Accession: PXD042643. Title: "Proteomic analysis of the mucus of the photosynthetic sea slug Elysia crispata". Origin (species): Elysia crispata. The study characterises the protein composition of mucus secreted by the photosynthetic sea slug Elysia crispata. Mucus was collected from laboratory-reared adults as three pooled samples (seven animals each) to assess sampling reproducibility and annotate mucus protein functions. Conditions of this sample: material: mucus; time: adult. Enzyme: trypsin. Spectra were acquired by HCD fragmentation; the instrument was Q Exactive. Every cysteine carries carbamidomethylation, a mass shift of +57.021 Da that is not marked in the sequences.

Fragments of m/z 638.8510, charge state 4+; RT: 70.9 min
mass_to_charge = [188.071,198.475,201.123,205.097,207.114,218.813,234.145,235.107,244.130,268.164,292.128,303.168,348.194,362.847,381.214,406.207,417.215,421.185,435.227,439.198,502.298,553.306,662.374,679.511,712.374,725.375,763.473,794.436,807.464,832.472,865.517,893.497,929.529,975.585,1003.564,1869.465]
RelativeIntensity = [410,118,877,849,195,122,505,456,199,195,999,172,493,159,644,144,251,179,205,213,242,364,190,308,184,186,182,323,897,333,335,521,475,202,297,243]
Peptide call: VGLRPFHPVYQESIPGLWVMVK (confidence 90%)
Mods: none
Elemental formula: C122H186N30O28S
Mass error: -1.0 ppm
Cleavages seen: 6 of 21
Protein: Uncharacterized protein (RRG08_013977, A0AAE1DAE7)
Organism: Elysia crispata
Peak annotations:
ion	m/z
y5	662.374
y7	832.472
y8	929.529
b7	807.464
b9	1003.564
b9^2+	502.298
b12^2+	712.374
a9	975.585
int(IPG)	268.164